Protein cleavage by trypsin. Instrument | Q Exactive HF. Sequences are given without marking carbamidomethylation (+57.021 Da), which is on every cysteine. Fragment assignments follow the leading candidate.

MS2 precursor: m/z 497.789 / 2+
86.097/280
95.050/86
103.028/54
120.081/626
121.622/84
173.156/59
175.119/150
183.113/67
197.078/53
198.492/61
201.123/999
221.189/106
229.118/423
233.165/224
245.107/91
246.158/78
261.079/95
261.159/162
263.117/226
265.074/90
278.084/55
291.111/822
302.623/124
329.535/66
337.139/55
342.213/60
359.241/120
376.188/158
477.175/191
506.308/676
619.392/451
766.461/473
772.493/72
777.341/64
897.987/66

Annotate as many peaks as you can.
imm L/I (86.097), imm F (120.081), y1 (175.119), a2 (201.123), b2 (229.118), internal LF-CO (233.165), y2 (246.158), internal LF (261.159), y3-NH3 (342.213), y3 (359.241), b3 (376.188), y4 (506.308), y5 (619.392), y6 (766.461)

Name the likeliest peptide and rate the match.
  DLFLFLAR: confident

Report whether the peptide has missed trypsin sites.
The peptide contains none.

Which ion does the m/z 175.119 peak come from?
m/z: 175.119 | Ion: y1 | Description: the last residue (R), charge 1+